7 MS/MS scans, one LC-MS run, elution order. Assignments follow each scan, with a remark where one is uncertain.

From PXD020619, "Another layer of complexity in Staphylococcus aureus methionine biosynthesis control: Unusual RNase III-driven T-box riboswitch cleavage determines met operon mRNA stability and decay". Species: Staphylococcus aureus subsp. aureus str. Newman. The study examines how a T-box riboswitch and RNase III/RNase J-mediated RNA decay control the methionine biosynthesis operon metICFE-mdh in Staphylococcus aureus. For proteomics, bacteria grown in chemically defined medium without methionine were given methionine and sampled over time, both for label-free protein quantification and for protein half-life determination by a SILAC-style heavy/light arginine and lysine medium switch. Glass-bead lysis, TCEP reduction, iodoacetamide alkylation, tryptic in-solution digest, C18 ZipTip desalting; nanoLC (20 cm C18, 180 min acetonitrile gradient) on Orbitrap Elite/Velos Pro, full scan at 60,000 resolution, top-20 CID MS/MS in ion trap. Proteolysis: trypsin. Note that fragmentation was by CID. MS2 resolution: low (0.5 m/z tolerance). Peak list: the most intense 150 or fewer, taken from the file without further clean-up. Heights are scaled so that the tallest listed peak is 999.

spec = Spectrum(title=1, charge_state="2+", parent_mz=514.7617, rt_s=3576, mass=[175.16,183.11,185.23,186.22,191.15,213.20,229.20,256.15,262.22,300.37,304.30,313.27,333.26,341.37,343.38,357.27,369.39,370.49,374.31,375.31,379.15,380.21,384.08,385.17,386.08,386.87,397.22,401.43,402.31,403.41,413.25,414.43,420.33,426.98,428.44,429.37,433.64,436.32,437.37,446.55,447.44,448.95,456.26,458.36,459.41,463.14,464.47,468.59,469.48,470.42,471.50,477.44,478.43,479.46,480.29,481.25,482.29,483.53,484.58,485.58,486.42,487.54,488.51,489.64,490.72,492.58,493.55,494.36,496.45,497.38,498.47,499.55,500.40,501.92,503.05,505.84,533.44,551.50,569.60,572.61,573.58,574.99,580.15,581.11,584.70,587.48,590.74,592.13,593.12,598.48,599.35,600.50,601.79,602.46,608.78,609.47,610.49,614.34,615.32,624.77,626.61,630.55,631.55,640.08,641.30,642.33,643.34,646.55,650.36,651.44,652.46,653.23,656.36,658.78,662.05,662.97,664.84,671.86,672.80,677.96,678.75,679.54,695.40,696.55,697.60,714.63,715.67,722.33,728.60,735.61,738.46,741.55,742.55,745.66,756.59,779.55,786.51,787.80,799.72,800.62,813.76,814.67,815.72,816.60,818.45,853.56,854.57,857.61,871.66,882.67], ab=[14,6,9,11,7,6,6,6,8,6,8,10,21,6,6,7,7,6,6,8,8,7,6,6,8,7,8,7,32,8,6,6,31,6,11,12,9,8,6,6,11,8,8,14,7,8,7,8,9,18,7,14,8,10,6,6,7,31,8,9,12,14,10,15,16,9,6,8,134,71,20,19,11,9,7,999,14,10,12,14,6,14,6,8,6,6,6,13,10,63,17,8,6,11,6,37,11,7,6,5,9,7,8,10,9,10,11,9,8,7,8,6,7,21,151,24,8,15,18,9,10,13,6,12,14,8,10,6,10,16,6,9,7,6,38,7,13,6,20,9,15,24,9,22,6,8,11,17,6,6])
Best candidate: (+57.02)-GGTFLYSAR (0.70)
Explained peaks:
333.26	y3 +SAR
496.45	y4 +Y
609.47	y5 +L
756.59	y6 +F
420.33	b4
402.31	b4-H2O
505.84	prec-H2O(2+)
403.41	b4-H2O M+1
610.49	y5 M+1

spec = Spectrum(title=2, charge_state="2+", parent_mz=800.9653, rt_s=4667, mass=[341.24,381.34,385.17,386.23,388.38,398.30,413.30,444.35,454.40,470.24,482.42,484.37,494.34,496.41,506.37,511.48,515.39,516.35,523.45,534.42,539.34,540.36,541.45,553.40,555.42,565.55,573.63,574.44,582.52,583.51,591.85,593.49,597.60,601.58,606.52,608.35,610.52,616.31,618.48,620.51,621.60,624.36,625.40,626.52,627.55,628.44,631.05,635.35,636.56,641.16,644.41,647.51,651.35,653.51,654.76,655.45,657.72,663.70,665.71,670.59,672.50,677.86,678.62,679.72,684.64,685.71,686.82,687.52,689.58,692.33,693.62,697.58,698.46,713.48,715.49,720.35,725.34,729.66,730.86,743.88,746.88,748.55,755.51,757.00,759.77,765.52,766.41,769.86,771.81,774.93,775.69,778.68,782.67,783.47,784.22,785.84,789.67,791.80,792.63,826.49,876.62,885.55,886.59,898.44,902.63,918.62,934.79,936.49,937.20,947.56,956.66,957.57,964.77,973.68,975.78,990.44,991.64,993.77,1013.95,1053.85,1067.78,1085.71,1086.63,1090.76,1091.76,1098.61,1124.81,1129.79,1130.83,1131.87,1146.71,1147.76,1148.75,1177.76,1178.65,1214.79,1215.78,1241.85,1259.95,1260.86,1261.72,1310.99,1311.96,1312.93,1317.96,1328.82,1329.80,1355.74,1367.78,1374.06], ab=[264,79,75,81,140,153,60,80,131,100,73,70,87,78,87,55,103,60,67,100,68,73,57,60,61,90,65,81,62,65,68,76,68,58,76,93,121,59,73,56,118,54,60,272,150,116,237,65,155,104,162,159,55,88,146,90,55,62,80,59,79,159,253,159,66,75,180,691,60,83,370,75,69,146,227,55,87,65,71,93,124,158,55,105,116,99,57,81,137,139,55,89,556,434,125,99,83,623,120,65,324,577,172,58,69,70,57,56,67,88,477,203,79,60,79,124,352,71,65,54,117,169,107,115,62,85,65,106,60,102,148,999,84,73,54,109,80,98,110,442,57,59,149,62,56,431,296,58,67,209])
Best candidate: NILLGVDTQLK(+8.01)NEK(+8.01) (0.99)
Precursor mass error: -0.4 ppm; Explained intensity: 29%; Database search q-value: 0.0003
Explained peaks:
398.30	y3 +NEK(+8.01)
534.42	y4 +K(+8.01)
647.51	y5 +L
876.62	y7 +TQ
991.64	y8 +D
1090.76	y9 +V
1147.76	y10 +G
574.44	y10(2+)
1260.86	y11 +L
631.05	y11(2+)
687.52	y12(2+) +L
341.24	b3 +NIL
454.40	b4 +L
511.48	b5 +G
610.52	b6 +V
826.49	b8 +DT
1067.78	b10 +QL
1317.96	b12 +K(+8.01)N
381.34	y3-NH3
973.68	y8-H2O
494.34	b5-NH3
593.49	b6-NH3
582.52	a6
791.80	prec-H2O(2+)
1091.76	y9 M+1
1148.75	y10 M+1
1261.72	y11 M+1

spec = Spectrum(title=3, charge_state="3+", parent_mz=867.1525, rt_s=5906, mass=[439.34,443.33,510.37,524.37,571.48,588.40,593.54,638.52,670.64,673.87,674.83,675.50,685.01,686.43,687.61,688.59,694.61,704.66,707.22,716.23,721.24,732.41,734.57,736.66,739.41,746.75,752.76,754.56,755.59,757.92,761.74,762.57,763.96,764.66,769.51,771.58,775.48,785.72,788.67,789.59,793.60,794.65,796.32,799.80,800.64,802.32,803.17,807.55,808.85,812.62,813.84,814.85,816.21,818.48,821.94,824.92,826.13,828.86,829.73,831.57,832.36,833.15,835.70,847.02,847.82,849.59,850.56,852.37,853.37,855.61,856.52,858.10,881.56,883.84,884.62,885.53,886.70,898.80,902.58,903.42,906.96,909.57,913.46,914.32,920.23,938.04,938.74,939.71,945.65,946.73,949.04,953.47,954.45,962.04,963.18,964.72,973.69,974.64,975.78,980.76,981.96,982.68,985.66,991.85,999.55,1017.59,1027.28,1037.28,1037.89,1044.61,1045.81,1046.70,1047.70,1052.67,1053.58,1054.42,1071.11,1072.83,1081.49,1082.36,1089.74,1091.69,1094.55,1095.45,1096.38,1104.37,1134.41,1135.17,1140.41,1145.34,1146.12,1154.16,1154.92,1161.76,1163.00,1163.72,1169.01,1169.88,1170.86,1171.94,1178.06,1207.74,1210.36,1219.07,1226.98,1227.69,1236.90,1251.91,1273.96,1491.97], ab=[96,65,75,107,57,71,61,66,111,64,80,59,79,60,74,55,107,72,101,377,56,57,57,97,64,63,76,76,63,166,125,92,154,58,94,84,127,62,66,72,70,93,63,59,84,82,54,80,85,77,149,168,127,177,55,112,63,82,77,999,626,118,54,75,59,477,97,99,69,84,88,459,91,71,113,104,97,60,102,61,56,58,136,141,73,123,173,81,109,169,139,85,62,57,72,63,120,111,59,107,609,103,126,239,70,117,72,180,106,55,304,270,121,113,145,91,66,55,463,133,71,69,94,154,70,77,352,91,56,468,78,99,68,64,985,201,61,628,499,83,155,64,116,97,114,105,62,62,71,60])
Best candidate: FKYAQSLNVNAH(+57.02)PVIVGPITFVK (0.70)
Explained peaks:
973.69	y9
1169.88	y11 +PV
881.56	y16(2+)
938.04	y17(2+) +L
981.96	y18(2+) +S
1045.81	y19(2+) +Q
1081.49	y20(2+) +A
1163.00	y21(2+) +Y
439.34	b3 +FKY
510.37	b4 +A
716.23	b12(2+)
813.84	b14(2+) +PV
1053.58	b19(2+)
686.43	y6-H2O
1226.98	y22(2+) or b22(2+)
1170.86	y11 M+1

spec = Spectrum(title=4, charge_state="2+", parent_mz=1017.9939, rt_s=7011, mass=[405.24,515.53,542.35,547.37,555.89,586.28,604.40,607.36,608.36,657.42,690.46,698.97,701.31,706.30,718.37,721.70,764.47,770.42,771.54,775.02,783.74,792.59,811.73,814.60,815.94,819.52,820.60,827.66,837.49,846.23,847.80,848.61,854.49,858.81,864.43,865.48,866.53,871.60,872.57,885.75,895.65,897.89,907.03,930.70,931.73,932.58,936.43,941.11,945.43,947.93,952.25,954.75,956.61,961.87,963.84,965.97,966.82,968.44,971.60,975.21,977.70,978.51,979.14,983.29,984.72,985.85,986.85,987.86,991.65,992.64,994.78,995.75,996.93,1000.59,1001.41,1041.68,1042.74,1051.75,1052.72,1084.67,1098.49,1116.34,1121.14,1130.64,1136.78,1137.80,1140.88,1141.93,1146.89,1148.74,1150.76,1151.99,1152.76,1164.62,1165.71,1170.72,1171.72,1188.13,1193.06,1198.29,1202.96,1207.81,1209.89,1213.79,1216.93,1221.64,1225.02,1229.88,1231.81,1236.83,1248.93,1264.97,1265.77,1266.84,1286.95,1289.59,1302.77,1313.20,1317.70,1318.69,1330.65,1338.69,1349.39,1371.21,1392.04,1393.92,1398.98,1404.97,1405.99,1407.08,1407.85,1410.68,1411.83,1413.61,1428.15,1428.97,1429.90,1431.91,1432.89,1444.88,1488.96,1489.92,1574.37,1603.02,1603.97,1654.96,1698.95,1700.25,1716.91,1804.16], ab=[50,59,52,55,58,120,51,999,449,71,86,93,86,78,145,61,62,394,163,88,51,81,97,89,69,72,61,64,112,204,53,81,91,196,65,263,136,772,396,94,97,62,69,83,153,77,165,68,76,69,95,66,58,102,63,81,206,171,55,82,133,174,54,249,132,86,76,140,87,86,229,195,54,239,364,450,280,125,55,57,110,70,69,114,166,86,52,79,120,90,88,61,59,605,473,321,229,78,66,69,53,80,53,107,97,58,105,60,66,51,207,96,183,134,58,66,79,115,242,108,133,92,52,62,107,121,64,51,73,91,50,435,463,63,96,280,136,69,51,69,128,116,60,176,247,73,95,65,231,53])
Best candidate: (+57.02)-VYLNGNFEGITYPESFK (0.60)
Explained peaks:
607.36	y5
770.42	y6 +Y
871.60	y7 +T
984.72	y8 +I
1041.68	y9 +G
1170.72	y10 +E
1317.70	y11 +F
1431.91	y12 +N
1488.96	y13 +G
1603.02	y14 +N
858.81	y15(2+) +L
547.37	b4
604.40	b5 +G
718.37	b6 +N
865.48	b7 +F
1051.75	b9 +EG
1164.62	b10 +I
1265.77	b11 +T
1428.97	b12 +Y
1654.96	b14 +PE
854.49	y7-NH3
1698.95	y15-NH3
701.31	b6-NH3
848.61	b7-NH3
1410.68	b12-H2O
1411.83	b12-NH3
405.24	a3
690.46	a6
837.49	a7
586.28	b5-H2O or y10(2+)
608.36	y5 M+1
771.54	y6 M+1
866.53	b7 M+1
872.57	y7 M+1
985.85	y8 M+1
1042.74	y9 M+1
1052.72	b9 M+1
1165.71	b10 M+1
1171.72	y10 M+1
1266.84	b11 M+1
1318.69	y11 M+1
1429.90	b12 M+1
1432.89	y12 M+1
1489.92	y13 M+1

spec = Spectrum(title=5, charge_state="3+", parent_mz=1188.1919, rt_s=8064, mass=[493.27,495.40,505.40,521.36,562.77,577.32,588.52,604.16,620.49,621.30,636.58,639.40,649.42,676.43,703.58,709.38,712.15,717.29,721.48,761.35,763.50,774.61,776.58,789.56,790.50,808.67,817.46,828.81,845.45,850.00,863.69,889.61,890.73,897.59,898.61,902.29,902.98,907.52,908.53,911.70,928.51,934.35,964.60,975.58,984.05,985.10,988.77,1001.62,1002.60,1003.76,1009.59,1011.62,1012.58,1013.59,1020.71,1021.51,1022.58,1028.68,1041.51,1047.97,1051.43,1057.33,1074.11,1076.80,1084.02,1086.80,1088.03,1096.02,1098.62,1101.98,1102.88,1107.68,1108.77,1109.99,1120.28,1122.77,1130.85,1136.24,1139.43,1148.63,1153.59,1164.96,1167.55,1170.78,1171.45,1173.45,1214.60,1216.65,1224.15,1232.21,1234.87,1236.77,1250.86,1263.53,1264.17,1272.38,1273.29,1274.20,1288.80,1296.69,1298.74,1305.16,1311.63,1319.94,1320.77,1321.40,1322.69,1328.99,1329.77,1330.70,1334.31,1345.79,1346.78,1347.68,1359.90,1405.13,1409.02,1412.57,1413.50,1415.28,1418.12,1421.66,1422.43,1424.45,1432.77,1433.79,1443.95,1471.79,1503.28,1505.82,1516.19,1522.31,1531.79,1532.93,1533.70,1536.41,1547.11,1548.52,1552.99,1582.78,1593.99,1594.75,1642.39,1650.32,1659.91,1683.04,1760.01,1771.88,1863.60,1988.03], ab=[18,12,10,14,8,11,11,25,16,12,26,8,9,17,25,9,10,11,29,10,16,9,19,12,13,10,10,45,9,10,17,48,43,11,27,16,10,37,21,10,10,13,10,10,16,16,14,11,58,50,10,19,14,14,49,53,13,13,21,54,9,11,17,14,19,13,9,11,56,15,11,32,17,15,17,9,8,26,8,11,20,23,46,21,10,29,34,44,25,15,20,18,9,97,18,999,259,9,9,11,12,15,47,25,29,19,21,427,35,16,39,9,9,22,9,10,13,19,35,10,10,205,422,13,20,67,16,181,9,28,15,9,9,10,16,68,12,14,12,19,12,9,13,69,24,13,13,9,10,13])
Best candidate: TYDLEVWLPSYNDYKEISSC(+57.02)SN(+0.98)C(+57.02)TDFQAR (0.40); TYDIEVWLPSYNDYKEISSC(+57.02)SN(+0.98)C(+57.02)TDFQAR (0.40)
These differ only by I and L, which have the same mass.
Explained peaks (best match):
636.58	y5
1433.79	y12
1041.51	y17(2+)
1098.62	y18(2+) +N
1272.38	y21(2+) +PSY
1328.99	y22(2+) +L
1421.66	y23(2+) +W
721.48	b6
907.52	b7 +W
1020.71	b8 +L
703.58	b6-H2O
889.61	b7-H2O
1002.60	b8-H2O
908.53	b7 M+1

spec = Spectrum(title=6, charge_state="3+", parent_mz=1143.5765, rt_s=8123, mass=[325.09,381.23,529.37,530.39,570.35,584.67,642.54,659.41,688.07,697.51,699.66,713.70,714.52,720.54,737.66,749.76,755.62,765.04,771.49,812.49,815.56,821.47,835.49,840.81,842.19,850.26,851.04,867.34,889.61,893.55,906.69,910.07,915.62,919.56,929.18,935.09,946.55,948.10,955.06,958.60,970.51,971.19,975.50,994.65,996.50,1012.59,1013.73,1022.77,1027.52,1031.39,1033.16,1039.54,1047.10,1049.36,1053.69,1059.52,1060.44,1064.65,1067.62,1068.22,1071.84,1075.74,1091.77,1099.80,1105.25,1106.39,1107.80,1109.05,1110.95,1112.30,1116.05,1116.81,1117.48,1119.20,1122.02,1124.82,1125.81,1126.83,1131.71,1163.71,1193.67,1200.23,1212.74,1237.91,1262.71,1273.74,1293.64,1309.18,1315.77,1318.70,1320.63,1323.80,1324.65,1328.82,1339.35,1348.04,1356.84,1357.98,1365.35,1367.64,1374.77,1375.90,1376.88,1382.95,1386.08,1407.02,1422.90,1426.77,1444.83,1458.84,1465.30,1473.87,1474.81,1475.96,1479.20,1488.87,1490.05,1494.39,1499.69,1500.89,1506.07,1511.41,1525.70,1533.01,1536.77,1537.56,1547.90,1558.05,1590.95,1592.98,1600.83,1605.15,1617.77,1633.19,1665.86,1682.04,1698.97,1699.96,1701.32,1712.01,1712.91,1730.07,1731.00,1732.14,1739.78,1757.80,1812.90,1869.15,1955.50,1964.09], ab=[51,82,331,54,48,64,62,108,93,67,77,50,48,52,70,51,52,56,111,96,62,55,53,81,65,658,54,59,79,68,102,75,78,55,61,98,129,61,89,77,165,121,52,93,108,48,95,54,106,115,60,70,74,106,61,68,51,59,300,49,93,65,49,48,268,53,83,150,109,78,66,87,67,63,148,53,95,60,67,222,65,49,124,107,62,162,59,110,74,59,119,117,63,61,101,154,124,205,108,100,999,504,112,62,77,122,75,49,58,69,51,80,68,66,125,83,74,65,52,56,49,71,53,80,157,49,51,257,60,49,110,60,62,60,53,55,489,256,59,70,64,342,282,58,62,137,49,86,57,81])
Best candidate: DLKDLNLAEEAYLAGLPQVPN(+0.98)NYNIYDHPK (0.30); DLKDLNLAEEAYLAGLPQ(+0.98)VPNNYNIYDHPK (0.25); DLKDLNLAEEAYLAGLPQVPNN(+0.98)YNIYDHPK (0.10)
Too few site-determining ions to place the modification firmly.
Explained peaks (best match):
381.23	y3 +HPK
659.41	y5 +YD
1163.71	y9
1699.96	y14
971.19	y17(2+) +AGL
1109.05	y19(2+) +YL
1273.74	y22(2+) +EEA
1309.18	y23(2+) +A
1422.90	y25(2+) +NL
1479.20	y26(2+) +L
1536.77	y27(2+) +D
1600.83	y28(2+) +K
699.66	b6
812.49	b7 +L
1012.59	b9 +AE
1212.74	b11 +EA
1488.87	b13 +YL
1730.07	b16 +AGL
1356.84	y24-H2O(2+)
994.65	b9-H2O
1712.01	b16-H2O
1027.52	y18(2+) or b19(2+)
1490.05	b13 M+1
1712.91	b16-H2O M+1
1731.00	b16 M+1

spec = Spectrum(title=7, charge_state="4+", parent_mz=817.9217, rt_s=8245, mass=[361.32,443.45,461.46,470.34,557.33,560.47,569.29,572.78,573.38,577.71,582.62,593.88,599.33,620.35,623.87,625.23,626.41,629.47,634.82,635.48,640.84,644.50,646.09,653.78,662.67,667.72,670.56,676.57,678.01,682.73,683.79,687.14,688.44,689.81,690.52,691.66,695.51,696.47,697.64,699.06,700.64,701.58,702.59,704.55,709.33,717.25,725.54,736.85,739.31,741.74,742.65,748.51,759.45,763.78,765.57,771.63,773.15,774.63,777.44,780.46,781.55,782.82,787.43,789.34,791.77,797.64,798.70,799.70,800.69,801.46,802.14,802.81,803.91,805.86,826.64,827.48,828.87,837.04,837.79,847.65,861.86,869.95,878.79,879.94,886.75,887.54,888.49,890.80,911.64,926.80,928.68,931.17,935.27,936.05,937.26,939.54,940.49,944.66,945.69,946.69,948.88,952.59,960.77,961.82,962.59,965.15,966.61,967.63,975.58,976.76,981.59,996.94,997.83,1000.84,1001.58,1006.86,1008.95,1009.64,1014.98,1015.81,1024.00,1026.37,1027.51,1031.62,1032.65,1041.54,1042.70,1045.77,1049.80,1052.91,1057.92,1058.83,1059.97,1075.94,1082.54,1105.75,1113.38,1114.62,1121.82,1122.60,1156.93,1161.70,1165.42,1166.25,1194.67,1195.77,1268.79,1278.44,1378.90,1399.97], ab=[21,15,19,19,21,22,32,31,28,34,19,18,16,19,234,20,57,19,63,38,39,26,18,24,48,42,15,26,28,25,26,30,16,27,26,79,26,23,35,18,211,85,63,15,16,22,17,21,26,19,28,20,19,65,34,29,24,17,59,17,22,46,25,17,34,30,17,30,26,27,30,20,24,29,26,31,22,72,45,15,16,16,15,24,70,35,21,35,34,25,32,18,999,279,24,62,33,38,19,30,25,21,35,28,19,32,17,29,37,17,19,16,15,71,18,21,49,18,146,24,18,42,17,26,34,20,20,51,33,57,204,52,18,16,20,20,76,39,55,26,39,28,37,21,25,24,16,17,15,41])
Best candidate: LLNKLDELSQNMPVFFSANMSYGVHALTK via the M+1 peak (0.90); LLNKLDELSQNMPVFFSAN(+0.98)MSYGVHALTK (0.05)
A deamidated peptide is hard to tell from a heavier isotope of the unmodified one.
Explained intensity: 32%; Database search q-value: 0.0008
Explained peaks (best match):
361.32	y3 +LTK
569.29	y5 +HA
975.58	y9
935.27	y17(2+)
623.87	y17(3+)
1057.92	y19(2+) +NM
1014.98	y27(3+)
939.54	b8
700.64	b12(2+)
940.49	b8 M+1
976.76	y9 M+1